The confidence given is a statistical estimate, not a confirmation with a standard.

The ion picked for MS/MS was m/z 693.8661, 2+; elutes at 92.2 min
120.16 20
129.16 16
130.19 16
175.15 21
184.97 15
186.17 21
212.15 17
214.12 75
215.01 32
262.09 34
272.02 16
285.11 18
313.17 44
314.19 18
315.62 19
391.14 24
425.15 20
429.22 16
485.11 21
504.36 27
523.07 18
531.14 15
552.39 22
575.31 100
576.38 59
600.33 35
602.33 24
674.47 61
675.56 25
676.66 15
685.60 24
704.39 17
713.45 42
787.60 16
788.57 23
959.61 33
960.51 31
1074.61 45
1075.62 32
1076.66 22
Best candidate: (carb)-GIVDGDLVALESR (probable)
Modifications: carbamylation on the N-terminus | Molecular formula: C58H99N17O22 | Calculated mass: 1385.7151 Da | Precursor error: +1.9 ppm | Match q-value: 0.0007 | Neutral mass: 1385.718 Da | Order not shown by the fragments: G1-I2
Assignments: 175.15: y1; 186.17: a2; 214.12: b2; 262.09: y2; 285.11: a3; 313.17: b3; 391.14: y3; 485.11: b5; 504.36: y4; 575.31: y5; 600.33: b6; 674.47: y6; 675.56: y6 iso1; 713.45: b7; 787.60: y7; 959.61: y9; 1074.61: y10; 1075.62: y10 iso1

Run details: The specimen is from Methylorubrum extorquens PA1. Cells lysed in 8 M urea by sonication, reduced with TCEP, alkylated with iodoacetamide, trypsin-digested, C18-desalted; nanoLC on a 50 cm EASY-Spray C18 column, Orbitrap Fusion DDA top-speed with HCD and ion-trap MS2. Experimental condition: strain: PA1; material: bacterial cells. Digested with trypsin. Instrument and fragmentation method: Orbitrap Fusion, HCD. Fragments were measured at unit resolution, so match them within 0.5 m/z.